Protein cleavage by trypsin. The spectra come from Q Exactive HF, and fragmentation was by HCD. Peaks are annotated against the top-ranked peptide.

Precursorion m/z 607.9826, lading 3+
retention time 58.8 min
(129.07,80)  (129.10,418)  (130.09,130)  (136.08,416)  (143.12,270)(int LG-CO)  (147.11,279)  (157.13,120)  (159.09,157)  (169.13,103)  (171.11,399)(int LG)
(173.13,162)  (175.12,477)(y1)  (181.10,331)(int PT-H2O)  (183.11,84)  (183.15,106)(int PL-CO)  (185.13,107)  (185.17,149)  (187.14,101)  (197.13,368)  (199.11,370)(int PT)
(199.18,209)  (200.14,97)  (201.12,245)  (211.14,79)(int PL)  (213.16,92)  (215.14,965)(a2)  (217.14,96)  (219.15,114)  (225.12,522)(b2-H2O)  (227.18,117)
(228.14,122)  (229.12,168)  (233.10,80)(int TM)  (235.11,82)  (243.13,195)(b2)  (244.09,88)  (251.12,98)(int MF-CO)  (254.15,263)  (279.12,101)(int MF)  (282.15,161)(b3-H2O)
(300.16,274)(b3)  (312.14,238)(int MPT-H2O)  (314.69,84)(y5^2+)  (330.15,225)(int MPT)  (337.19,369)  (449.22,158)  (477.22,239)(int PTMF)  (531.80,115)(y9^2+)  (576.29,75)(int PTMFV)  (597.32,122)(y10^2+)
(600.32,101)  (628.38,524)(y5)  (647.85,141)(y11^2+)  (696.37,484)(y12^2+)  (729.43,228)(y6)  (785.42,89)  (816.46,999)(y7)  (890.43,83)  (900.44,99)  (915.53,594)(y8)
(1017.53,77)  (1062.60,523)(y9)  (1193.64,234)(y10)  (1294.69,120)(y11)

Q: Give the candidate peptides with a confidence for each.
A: ELGMPTMFVSTPLKDR
Conf.: near certain, 99%

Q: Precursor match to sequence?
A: The m/z calculates to 607.9794, so the error is +5.2 ppm.

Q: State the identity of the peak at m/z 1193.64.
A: m/z 1193.64 is y10: the last 10 residues (MFVSTPLKDR), charge 1+.

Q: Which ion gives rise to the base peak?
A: m/z 816.46 is due to y7, that is, the last 7 residues (STPLKDR), charge 1+.